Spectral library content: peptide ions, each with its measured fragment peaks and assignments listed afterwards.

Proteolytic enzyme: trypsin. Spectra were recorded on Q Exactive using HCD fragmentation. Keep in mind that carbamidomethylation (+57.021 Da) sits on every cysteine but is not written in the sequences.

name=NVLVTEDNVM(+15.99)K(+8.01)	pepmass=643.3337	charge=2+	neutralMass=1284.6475
Mass       Intensity  Annotation
================================
101.072    17
102.056    8          immonium E
110.072    20
120.081    24
127.087    17
129.103    20
136.076    75
137.117    34         y1-H2O
141.102    8
145.098    5
155.128    7          y1
160.044    5
169.098    9
171.077    9
171.113    6
173.093    6
175.119    6
178.054    26
185.128    29
185.166    10
186.124    100        a2
201.123    5
210.025    19
213.161    8
214.119    69         b2
215.139    5
242.150    17
246.026    5
302.162    8          y2
327.203    32         b3
333.055    9
397.641    5
593.348    26
796.386    19
804.394    10
860.381    19         y7
861.400    7
959.440    7          y8
1008.525   8
1072.536   17         y9
P(correct): 0.99

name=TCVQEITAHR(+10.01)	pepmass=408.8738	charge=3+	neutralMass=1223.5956
Mass       Intensity  Annotation
================================
101.072    12         immonium Q
102.056    15         immonium E
110.072    18         immonium H
117.103    8
119.082    32
120.081    100
129.066    5
129.102    14
130.087    4
133.043    15         immonium C(cam)
136.076    11
137.117    15
145.098    8
147.113    5
155.128    8
157.134    6
161.597    5          y2++
167.104    6
175.119    6
181.061    5
185.128    40         y1
187.145    4
197.129    5
199.072    10
200.139    9
211.108    5
215.139    7
227.048    5
228.134    15
232.112    14
234.091    5          a2
240.098    5
241.082    5
249.124    24
258.109    7
262.086    20         b2
270.145    7
277.119    6
304.159    6
315.158    16
322.187    10         y2
339.167    5          internal VQE-H2O
357.179    5          internal VQE
361.156    7          b3
363.089    9
383.140    6
388.165    6          internal CVQ
393.223    17         y3
401.202    5
423.725    9          y7-H2O++
424.221    6          y7-NH3++
476.252    5
489.213    5          b4
493.271    7
494.272    47         y4
520.187    5
542.286    12
575.318    5
607.354    11         y5
620.352    9
630.317    6
671.330    12
736.398    14         y6
864.449    6          y7
P(correct): 0.99

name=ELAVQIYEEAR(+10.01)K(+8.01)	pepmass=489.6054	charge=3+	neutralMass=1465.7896
Mass       Intensity  Annotation
================================
101.072    40         immonium Q
102.056    31         a1
103.040    8
110.072    40
120.081    87
120.095    8
129.066    16
129.102    34
133.087    8
136.076    100        immonium Y
137.104    25
137.117    82         y1-H2O
141.102    8
143.118    42
147.113    7
155.082    19
155.128    31         y1
157.134    15
159.092    29
171.113    24
173.129    72
175.120    9
185.128    53
185.166    41
186.088    7
187.145    17
197.130    48
198.090    6
199.108    10
201.124    34
210.025    7
212.149    17
214.156    8
215.139    42         a2
217.082    6
219.113    8
228.135    23
242.151    7
243.134    8          b2
266.157    7
268.211    7
297.964    83
299.171    8          internal AVQ
299.961    64
308.171    9
355.195    10
369.170    10
454.265    6
470.224    8
477.236    27
518.780    25         y8-H2O++
519.276    34         y8-NH3++
521.316    7          y4
579.256    8
583.302    7
612.835    6          y10++
650.357    18         y5
698.333    8
733.363    7
764.401    6
765.334    36
811.416    7
813.423    39         y6
926.499    18         y7
P(correct): 0.99

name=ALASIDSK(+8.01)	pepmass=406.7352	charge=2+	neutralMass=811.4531
Mass       Intensity  Annotation
================================
101.072    12
102.056    17
103.055    5
110.072    22
119.082    12
120.081    91
129.102    27
133.043    6
136.076    31
137.104    11
137.117    25         y1-H2O
147.113    5
155.082    6
155.127    12         y1
157.134    100        a2
160.043    5
167.104    4
173.129    5
175.120    28
176.020    6
178.054    12
185.128    51         b2
185.941    6
197.028    5
197.130    19
200.104    6
201.124    6
220.980    12
232.111    5
234.026    6
238.990    14
240.013    4
242.159    29         y2
249.122    5
252.021    5
254.150    4
262.086    5
270.145    5
272.173    24
275.138    11
286.174    5
293.110    19
300.022    5
307.144    6
311.132    17
318.032    12
340.651    5
350.624    17
357.185    14         y3
382.667    15
383.164    5
383.215    5
387.224    15
387.822    13
391.672    13
392.015    23
397.672    39
470.264    15
484.263    13
557.304    14         y5
586.316    6
628.339    33         y6
629.312    31
700.346    21
P(correct): 0.99